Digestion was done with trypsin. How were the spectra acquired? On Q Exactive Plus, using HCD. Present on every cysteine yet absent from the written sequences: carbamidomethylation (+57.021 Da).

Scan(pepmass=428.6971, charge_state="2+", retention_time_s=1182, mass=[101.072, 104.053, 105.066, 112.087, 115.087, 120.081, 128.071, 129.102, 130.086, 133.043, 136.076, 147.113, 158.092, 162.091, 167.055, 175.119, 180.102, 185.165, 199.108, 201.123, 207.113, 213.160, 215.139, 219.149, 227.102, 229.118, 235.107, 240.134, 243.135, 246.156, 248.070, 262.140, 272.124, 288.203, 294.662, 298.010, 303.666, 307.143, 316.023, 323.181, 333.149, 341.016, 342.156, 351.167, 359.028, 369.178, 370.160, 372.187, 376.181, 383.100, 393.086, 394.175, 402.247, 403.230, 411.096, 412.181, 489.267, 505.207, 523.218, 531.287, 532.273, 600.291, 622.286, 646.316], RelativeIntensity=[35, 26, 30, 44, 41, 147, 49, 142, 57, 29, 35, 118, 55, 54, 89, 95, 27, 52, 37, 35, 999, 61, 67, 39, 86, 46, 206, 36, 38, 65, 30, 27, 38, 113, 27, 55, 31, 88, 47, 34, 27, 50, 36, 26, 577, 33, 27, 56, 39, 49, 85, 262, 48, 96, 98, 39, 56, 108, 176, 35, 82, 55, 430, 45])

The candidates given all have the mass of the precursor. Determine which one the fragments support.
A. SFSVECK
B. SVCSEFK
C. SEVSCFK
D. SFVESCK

The answer is D.

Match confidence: 0.99
Peak labels:
120.08 Imm-F
129.10 y1-H2O
130.09 y1-NH3
133.04 Imm-C(cam)
147.11 y1
201.12 internal VE-CO
207.11 a2
229.12 internal VE
235.11 b2
248.07 internal SC
307.14 y2
394.18 y3
505.21 y4-H2O
523.22 y4
622.29 y5